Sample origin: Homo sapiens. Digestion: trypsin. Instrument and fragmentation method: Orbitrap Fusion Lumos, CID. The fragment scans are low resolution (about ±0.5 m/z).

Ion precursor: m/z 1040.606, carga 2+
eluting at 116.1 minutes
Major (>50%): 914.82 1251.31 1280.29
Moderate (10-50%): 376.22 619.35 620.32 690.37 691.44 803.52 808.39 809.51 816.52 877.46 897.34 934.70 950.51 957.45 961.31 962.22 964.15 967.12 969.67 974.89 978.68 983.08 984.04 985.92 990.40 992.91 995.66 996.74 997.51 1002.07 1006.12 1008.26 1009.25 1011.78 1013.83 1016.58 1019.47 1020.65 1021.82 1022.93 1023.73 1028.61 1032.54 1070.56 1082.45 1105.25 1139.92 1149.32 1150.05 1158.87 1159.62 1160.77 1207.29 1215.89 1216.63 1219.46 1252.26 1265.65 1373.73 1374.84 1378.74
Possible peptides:
- (+229.16)-YNSLTINNDITLLK(+229.16) (90%)
Modifications: a TMT 6/10/11-plex tag on the N-terminus and a TMT 6/10/11-plex tag on K14 | Monoisotopic mass: 2079.1982 Da | Share of listed intensity explained: 14% | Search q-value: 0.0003 | From protein: Chymotrypsinogen A (P00766) | Organism: Bos taurus | Precursor neutral mass: 2079.197 Da | Order taken from the database: Y1-L4, N7-D9, I10-L13
Peak annotations: 690.37 = b4-NH3, 1159.62 = y8, 1160.77 = y8 iso1, 376.22 = y1, 691.44 = b4-NH3 iso1, 1028.61 = y7-NH3, 808.39 = b5, 816.52 = y5, 1373.73 = y10